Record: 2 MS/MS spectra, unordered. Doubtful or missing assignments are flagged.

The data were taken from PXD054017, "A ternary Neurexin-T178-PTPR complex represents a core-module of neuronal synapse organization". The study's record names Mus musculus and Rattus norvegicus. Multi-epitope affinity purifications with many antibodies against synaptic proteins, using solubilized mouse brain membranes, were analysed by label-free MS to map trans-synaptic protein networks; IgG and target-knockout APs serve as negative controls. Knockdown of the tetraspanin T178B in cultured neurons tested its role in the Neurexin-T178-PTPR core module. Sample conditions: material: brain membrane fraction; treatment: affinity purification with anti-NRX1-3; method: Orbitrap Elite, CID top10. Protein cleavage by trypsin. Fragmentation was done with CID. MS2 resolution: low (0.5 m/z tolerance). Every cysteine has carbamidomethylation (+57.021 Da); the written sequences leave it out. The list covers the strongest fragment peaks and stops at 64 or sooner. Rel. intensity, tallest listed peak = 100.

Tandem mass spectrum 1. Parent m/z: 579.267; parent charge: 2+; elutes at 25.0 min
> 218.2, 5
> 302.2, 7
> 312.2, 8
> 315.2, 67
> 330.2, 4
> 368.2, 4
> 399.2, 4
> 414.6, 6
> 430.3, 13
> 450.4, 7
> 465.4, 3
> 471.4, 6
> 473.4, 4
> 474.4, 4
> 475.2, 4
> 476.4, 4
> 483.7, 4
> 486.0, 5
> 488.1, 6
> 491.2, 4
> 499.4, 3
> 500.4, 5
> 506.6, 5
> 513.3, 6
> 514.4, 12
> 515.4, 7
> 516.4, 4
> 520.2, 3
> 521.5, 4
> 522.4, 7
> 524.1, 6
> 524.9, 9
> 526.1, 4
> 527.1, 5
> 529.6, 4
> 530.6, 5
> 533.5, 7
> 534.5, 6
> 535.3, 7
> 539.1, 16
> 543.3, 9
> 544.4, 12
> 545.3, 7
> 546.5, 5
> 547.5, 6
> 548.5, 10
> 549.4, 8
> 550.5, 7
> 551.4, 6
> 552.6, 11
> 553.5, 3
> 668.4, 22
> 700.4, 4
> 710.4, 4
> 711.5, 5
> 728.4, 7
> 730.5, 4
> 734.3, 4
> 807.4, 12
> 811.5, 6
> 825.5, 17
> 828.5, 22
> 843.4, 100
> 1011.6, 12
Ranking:
  [Formyl]-TSLCTHDPAK [0.70]
  T[Formyl]SLCTHDPAK [0.10]
  TS[Formyl]LCTHDPAK [0.05]
Peak identities (first sequence):
y2 218.2
a3 302.2
b3-H2O 312.2
y3 315.2
b3 330.2
y4 430.3
y6 668.4
a6 700.4
b6-H2O 710.4
b6 728.4
y7-NH3 811.5
b7-H2O 825.5
y7 828.5
b7 843.4
b9 1011.6

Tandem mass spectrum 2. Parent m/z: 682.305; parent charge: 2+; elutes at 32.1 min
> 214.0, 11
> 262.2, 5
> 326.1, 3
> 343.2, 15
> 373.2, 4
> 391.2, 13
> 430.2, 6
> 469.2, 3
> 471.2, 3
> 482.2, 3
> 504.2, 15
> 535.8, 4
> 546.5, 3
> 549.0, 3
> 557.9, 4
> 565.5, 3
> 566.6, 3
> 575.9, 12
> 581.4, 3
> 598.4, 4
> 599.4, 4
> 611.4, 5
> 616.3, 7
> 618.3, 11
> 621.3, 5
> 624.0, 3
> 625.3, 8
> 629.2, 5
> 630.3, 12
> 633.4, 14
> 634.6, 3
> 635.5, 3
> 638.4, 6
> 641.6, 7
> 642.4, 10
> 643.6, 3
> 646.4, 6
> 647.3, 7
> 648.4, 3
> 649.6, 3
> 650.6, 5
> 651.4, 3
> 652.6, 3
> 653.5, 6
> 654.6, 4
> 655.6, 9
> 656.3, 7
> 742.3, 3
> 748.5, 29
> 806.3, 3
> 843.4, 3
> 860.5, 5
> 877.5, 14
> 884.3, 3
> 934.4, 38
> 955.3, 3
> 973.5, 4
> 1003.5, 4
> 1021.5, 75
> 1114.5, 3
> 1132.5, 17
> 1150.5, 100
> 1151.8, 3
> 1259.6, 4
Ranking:
  NVESGEDELT[Formyl]SR [0.70]
  NVESGEDELTS[Formyl]R [0.20]
Taxon: Mus musculus
Peak identities (first sequence):
b2 214.0
y2 262.2
b3-NH3 326.1
b3 343.2
y3-H2O 373.2
y3 391.2
b4 430.2
b5-H2O 469.2
y4 504.2
y10++ 575.9
y11++ 625.3
y5 633.4
y6 748.5
y7 877.5
y8 934.4
b9 973.5
y9-H2O 1003.5
y9 1021.5
y10-H2O 1132.5
y10 1150.5